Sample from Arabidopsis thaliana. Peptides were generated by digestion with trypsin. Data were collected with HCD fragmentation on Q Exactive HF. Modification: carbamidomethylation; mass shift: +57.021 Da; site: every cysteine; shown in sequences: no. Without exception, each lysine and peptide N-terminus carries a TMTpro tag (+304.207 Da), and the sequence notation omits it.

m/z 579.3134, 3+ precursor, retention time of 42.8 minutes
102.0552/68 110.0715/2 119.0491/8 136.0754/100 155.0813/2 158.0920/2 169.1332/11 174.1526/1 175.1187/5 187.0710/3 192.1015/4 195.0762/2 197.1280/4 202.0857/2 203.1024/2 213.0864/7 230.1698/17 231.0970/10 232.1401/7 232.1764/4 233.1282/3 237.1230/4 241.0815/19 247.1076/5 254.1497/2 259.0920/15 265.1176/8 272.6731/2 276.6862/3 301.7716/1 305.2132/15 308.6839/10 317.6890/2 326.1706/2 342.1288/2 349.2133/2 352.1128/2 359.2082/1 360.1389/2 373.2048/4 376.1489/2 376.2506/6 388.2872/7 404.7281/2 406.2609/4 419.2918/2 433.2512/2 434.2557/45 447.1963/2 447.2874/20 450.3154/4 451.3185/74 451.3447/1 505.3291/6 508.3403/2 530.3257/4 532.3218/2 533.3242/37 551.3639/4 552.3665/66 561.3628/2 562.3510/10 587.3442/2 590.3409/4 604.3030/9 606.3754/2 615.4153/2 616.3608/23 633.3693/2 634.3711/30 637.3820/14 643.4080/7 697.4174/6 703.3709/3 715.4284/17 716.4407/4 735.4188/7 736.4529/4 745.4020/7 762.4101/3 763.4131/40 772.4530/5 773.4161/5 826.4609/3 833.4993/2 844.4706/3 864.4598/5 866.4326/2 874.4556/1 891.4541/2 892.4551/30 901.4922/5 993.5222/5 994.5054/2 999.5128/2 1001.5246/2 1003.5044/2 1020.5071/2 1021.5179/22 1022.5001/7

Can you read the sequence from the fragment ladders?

Precursor m/z 579.3134 at 3+ works out to 1734.918 Da neutral mass.

y series from the C-terminal end, starting value H2O + H+ (19.018):
y1 451.3185: +432.3007 = K(+304.21)
y2 552.3665: +101.0480 = T
y3 715.4284: +163.0619 = Y
y4 844.4706: +129.0422 = E
What is left from the last y ion to MH+: 891.46 = an unassigned stretch

b series, reading in from the N-terminus, initial value a proton (1.007):
b1 434.2557: +433.2484 = E with the terminal +304.21
b2 533.3242: +99.0685 = V
b3 634.3711: +101.0469 = T
b4 763.4131: +129.0420 = E
b5 892.4551: +129.0420 = E

The peptide assignment is EVTEEEYTK, for which the calculated mass is 1734.917 Da.

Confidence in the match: firm
Annotated peaks: E immonium at 102.0552 | Y immonium at 136.0754 | TE-CO internal at 203.1024 | TE-H2O internal at 213.0864 | TE internal at 231.0970 | YT-CO internal at 237.1230 | EE-H2O internal at 241.0815 | YT-H2O internal at 247.1076 | EE internal at 259.0920 | YT internal at 265.1176 | y2 2+ at 276.6862 | cleaved tag at 305.2132 | TEE-H2O internal at 342.1288 | y3-H2O 2+ at 349.2133 | TEE internal at 360.1389 | a1 at 406.2609 | b1 at 434.2557 | y1 at 451.3185 | a2 at 505.3291 | b2 at 533.3242 | y2 at 552.3665 | a3 at 606.3754 | b3-H2O at 616.3608 | b3 at 634.3711 | y3-H2O at 697.4174 | y3 at 715.4284 | a4 at 735.4188 | b4-H2O at 745.4020 | b4 at 763.4131 | y4-H2O at 826.4609 | y4 at 844.4706 | a5 at 864.4598 | b5 at 892.4551
Looks chimeric with: AAPVEEPVGEK, 3+, precursor 578.67. Ions: b2 at 447.2874 | y3 at 637.3820 | b4 at 643.4080 | y4 at 736.4529 | b5 at 772.4530 | y5 at 833.4993 | b6 at 901.4922